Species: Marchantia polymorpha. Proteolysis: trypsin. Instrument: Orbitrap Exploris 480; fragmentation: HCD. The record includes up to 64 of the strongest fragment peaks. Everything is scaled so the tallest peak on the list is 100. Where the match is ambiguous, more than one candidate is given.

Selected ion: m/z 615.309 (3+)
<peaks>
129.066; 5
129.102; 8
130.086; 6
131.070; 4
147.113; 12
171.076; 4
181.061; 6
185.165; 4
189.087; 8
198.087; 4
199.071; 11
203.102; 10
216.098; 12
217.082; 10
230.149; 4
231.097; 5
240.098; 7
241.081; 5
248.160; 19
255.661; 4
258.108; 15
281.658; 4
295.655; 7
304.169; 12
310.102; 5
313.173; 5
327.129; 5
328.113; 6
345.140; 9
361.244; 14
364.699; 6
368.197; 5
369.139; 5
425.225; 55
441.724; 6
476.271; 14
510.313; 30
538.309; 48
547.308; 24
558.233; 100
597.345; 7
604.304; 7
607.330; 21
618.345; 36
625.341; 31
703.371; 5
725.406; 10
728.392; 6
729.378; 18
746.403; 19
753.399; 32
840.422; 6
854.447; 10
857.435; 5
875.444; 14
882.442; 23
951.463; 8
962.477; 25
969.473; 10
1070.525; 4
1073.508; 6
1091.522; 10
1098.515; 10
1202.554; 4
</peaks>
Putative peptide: RGPNISQQ[Deamidated]SEQAADLTK
Posterior probability: 99%
Chemical formula: C75H126N24O30
Explained intensity: 76%
Bond coverage: 13 of 16
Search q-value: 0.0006
Measured neutral mass: 1842.905 Da
Order taken from the database: R1-N4
Explained peaks: 129.102 y1-H2O | 130.086 y1-NH3 | 147.113 y1 | 189.087 internal Q[Deamidated]S-CO | 198.087 internal SQ-H2O | 199.071 internal Q[Deamidated]S-H2O | 216.098 internal SQ | 217.082 internal Q[Deamidated]S | 230.149 y2-H2O | 248.160 y2 | 258.108 internal QQ[Deamidated] | 304.169 b6-H2O^2 | 313.173 b6^2 | 327.129 internal SQQ[Deamidated]-H2O | 345.140 internal SQQ[Deamidated] | 361.244 y3 | 364.699 y7-H2O^2 | 368.197 b7-H2O^2 | 425.225 b4 | 441.724 b8^2 | 476.271 y4 | 510.313 a5 | 538.309 b5 | 547.308 y5 | 597.345 a6 | 607.330 b6-H2O | 618.345 y6 | 625.341 b6 | 725.406 a7 | 728.392 y7-H2O | 729.378 y7-NH3 | 746.403 y7 | 753.399 b7 | 854.447 a8 | 857.435 y8-H2O | 875.444 y8 | 882.442 b8 | 951.463 b9-H2O | 962.477 y9 | 969.473 b9 | 1070.525 a10 | 1073.508 y10-H2O | 1091.522 y10 | 1098.515 b10 | 1202.554 y11-NH3